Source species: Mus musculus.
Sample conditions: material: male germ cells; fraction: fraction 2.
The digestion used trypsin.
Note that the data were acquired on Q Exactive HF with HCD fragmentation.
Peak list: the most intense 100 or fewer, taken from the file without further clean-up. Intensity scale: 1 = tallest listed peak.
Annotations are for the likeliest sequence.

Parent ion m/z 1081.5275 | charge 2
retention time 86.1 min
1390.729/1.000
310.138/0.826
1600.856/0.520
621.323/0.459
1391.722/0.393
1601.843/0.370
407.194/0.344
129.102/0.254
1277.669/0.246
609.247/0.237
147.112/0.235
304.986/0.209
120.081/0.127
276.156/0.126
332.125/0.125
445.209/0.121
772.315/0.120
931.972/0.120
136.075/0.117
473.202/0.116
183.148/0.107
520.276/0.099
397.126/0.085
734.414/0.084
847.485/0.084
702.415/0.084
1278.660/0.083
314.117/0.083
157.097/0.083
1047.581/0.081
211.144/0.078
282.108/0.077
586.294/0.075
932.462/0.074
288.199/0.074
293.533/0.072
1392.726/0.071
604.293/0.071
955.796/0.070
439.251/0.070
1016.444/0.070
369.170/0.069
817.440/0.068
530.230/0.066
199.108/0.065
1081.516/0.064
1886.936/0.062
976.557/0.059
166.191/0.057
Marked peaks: 129.102 y1-H2O | 136.075 Y immonium | 147.112 y1 | 276.156 y2 | 282.108 b3-H2O | 310.138 internal PPD | 407.194 y3 | 473.202 internal PPDY | 520.276 y4 | 604.293 y5-NH3 | 609.247 b6 | 621.323 y5 | 734.414 y6 | 772.315 b7 | 847.485 y7 | 931.972 y16^2 | 976.557 y8 | 1047.581 y9 | 1277.669 y11 | 1390.729 y12 | 1391.722 y12 isotope | 1392.726 y12 2nd isotope | 1886.936 b17
Proposed peptides:
* [Gln->pyro-Glu]-QTSPPDYLTEAELITLMEK 0.99
Elemental formula: C96H152N20O34S
Monoisotopic mass: 2161.0501 Da
Intensity explained: 64%
Protein match: DNA topoisomerase 3-beta-1 (Top3b, Q9Z321)
Position in protein: 487-505
Protein's organism: Mus musculus
Observed mass: 2161.040 Da